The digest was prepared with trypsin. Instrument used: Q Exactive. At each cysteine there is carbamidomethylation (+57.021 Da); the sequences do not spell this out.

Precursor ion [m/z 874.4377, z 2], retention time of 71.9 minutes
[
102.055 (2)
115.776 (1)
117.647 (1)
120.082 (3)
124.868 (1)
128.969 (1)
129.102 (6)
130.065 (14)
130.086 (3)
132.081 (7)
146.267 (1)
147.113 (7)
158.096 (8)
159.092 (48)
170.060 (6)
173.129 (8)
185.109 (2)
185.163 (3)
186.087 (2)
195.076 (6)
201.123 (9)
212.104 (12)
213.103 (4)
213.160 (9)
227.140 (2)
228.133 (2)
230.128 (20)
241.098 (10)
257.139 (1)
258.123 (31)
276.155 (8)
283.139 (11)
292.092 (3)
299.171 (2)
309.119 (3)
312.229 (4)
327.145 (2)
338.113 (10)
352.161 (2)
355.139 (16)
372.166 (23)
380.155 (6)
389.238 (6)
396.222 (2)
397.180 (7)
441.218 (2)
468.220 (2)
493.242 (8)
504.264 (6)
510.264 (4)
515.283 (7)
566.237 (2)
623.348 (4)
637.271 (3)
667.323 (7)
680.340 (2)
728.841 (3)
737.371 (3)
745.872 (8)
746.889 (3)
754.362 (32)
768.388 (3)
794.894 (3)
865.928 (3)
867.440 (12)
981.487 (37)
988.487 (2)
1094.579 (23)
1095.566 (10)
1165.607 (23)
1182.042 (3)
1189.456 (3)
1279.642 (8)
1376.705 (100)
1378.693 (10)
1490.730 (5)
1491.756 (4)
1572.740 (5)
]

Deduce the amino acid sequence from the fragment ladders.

Taking the precursor at m/z 874.4377 with its charge of 2+, we get a neutral mass of 1746.861 Da.

With water plus a proton (19.018) as the starting point, the y ladder from the C-terminus reads:
y1 147.113: +128.095 = K
y2 276.155: +129.042 = E
y3 389.238: +113.083 = L/I
y4 504.264: +115.026 = D
y5 667.323: +163.059 = Y
y6 754.362: +87.039 = S
y7 867.440: +113.078 = L/I
y8 981.487: +114.047 = N
y9 1094.579: +113.092 = L/I
y10 1165.607: +71.028 = A
y11 1279.642: +114.035 = N
y12 1376.705: +97.063 = P
y13 1490.730: +114.025 = N
Delta (MH+ - last y): 257.14 = possibly E + K, or R + T (order not shown)

b series, N-terminal end first, starting from the mass of a proton (1.007):
b2 258.123: +257.116 = possibly A + W, or E + Q (order not shown)
b3 372.166: +114.043 = N

What the steps support is <gap 257.116>NPNALNLSYDLEK; they leave the rest open. L = Leu or Ile.

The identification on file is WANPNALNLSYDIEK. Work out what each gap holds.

257.116 Da is WA, whose residues add up to 257.116.
Total: 1746.858 Da calculated, 1746.861 Da from the precursor.

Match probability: 99%
Identified fragments: y1 147.113; y2 276.155; y3 389.238; y4 504.264; y5 667.323; y6 754.362; y7 867.440; y8 981.487; y9 1094.579; y10 1165.607; y11 1279.642; y12 1376.705; y13 1490.730; y13^2 745.872; b2 258.123; b3 372.166; y1-H2O 129.102; y1-NH3 130.086; y12-NH3^2 680.340; y13-NH3^2 737.371; b3-NH3 355.139; b5-NH3 566.237; b6-NH3 637.271; a2 230.128; parent-NH3^2 865.928; int LS-CO 173.129; int AN 186.087; int LS 201.123; int NP 212.104; int LN 228.133; int ANP 283.139; int NAL 299.171; int PNAL 396.222; int ANPN 397.180; int PNALN 510.264; int PNALNL 623.348; Imm-E 102.055; Imm-W 159.092